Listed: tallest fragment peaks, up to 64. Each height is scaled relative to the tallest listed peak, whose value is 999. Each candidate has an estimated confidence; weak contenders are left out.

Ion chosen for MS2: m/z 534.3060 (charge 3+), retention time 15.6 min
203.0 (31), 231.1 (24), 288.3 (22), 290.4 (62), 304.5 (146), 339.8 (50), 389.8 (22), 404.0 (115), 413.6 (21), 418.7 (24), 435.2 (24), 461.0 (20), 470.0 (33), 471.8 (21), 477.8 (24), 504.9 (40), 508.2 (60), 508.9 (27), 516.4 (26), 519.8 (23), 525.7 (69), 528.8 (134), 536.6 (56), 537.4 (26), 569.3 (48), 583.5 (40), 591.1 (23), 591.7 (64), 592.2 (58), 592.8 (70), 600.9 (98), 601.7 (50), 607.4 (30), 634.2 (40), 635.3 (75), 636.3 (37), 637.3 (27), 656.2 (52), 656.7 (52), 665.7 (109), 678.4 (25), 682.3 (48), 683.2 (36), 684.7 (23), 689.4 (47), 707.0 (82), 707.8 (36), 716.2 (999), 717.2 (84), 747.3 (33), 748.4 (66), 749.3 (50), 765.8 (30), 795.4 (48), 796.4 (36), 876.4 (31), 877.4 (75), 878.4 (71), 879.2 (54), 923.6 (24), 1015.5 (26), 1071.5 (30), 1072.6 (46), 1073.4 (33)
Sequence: RIVTHAQLLEQHR [high]
PTMs: none
Elemental formula: C69H117N25O19
Intensity explained: 13%
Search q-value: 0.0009
Taxon: Mus musculus
Neutral mass: 1599.896 Da
Residues the ladder does not order: R1-H5, E10-R13
Peak labels: 569.3: y4, 682.3: y5, 795.4: y6, 923.6: y7, 607.4: b5, 304.5: b5++, 678.4: b6, 339.8: b6++, 404.0: b7++

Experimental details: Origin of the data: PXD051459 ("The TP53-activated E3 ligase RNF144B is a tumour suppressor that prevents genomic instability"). Sample organism: Mus musculus. The sample: material: oncogene-expressing (E1A, HRas G12V) mouse embryonic fibroblasts; genotype: control shRNA (Renilla); medium: DMEM with 10% FBS. The enzyme used for digestion was trypsin. Note that the data were acquired on Orbitrap Eclipse with HCD fragmentation. Expect fragment mass errors of up to 0.5 m/z.